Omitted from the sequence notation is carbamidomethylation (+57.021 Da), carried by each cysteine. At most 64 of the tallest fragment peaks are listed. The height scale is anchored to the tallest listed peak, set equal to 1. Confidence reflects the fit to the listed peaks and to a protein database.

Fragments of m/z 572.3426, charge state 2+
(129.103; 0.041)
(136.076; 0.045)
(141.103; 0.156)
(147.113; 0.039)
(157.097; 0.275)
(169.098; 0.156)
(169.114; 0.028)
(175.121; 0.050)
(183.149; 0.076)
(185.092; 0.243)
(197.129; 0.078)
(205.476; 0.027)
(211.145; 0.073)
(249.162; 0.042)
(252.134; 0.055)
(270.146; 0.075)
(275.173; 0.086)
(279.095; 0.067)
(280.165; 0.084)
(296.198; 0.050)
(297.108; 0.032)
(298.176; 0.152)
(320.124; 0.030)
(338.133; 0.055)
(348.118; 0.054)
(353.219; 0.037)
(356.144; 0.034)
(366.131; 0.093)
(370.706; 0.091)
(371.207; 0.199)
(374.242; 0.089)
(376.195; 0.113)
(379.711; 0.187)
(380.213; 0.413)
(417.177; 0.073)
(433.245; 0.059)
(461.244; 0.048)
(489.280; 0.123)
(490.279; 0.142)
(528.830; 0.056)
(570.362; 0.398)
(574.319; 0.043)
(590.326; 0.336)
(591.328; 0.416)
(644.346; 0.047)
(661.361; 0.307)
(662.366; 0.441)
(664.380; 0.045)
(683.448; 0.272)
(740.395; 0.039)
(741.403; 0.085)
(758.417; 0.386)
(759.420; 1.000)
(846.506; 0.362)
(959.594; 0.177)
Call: SPLYLPVVGAK (99%)
PTMs: none | Chemical formula: C55H90N12O14 | Intensity explained: 31% | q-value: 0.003 | From protein: Vitellogenin-6 (BV898_04117, A0A1W0X3L9) | Residues: 1244-1254 | Observed mass: 1142.671 Da | Specificity: one end was not made by the enzyme
Fragment matches:
147.11	y1 +K
275.17	y3 +GA
374.24	y4 +V
570.36	y6 +PV
683.45	y7 +L
846.51	y8 +Y
959.59	y9 +L
528.83	y10(2+) +P
185.09	b2 +SP
298.18	b3 +L
461.24	b4 +Y
574.32	b5 +L
129.10	y1-H2O
280.17	b3-H2O
157.10	a2
433.25	a4
296.20	internal PVV
353.22	internal PVVG
136.08	Imm-Y

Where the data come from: The study covers Ramazzottius varieornatus and Hypsibius exemplaris. Sample conditions: material: storage cells; treatment: starved 48 h. Protease for the digest: trypsin. The peptide ions were fragmented by HCD; the mass spectrometer was Orbitrap Exploris 480.